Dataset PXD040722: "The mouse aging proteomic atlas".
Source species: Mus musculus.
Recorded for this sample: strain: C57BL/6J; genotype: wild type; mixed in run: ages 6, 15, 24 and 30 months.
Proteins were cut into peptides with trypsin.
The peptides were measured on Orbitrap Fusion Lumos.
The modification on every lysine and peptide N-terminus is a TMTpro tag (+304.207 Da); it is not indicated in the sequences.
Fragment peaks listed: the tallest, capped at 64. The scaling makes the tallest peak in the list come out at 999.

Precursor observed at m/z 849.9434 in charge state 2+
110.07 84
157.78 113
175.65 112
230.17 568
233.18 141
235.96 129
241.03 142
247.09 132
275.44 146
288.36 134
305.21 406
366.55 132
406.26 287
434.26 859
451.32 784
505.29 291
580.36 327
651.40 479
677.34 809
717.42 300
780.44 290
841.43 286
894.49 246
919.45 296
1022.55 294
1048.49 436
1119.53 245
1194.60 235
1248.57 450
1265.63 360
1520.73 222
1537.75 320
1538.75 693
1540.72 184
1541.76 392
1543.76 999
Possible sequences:
* EAGDQNEAEK, 0.99
Mass error: +0.3 ppm; Intensity explained: 60%; Bond coverage: 8 of 9; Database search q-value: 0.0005; Measured neutral mass: 1697.872 Da; Peptide ends: one end was not made by the enzyme; Residues whose order the peaks leave open: G3-D4
Fragment ions: 434.26 [b1]; 677.34 [b4]; 451.32 [y1]; 651.40 [y3]; 1248.57 [b9]; 1048.49 [b7]; 305.21 [whole tag]; 1265.63 [y9]; 580.36 [y2]; 919.45 [b6]; 1022.55 [y6]; 505.29 [b2]; 780.44 [y4]; 406.26 [a1]; 841.43 [precursor-NH3++]; 894.49 [y5]; 1119.53 [b8]; 1194.60 [y8]